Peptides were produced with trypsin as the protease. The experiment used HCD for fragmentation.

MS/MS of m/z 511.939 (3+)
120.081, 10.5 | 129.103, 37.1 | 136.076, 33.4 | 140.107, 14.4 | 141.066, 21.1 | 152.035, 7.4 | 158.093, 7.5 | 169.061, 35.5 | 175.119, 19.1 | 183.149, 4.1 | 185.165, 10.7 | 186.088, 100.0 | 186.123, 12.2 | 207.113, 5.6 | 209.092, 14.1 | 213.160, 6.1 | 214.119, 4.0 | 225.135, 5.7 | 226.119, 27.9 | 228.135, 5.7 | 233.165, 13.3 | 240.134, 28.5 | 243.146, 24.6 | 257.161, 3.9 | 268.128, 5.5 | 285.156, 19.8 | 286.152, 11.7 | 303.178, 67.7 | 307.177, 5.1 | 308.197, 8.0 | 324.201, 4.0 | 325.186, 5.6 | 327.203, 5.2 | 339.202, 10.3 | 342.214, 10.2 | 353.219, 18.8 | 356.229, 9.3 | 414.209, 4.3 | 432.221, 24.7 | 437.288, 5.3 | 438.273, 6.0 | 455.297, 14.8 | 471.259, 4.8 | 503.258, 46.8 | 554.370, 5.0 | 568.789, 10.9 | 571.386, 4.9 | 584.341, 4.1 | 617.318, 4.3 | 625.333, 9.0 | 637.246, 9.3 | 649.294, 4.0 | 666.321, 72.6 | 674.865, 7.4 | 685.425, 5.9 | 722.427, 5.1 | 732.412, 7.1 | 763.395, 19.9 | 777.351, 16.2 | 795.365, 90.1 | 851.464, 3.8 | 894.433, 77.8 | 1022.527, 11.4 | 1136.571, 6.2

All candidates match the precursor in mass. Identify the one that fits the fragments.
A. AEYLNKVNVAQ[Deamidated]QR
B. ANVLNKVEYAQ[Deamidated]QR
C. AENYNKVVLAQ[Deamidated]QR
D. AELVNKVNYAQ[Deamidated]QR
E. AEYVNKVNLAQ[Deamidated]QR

Chosen: B (ANVLNKVEYAQ[Deamidated]QR). Ion types: b and y; matched: 4 for A, 14 for B, 4 for C, 5 for D and 4 for E.

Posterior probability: 98%
Peaks accounted for:
immonium Y	136.076
a2	158.093
b2-NH3	169.061
y1	175.119
internal VL-CO	185.165
b2	186.088
internal NV-CO	186.123
internal VL	213.160
internal NV	214.119
internal LN	228.135
internal NK	243.146
a3	257.161
b3-NH3	268.128
b3	285.156
y2-NH3	286.152
y2	303.178
internal NVL	327.203
internal NKV	342.214
internal LNK	356.229
y3-H2O	414.209
y3	432.221
internal VLNK	455.297
internal NKVE	471.259
y4	503.258
y9++	568.789
y10++	625.333
y5-NH3	649.294
y5	666.321
y11++	674.865
b7-NH3	722.427
y6-H2O	777.351
y6	795.365
b8-NH3	851.464
y7	894.433
y8	1022.527
y9	1136.571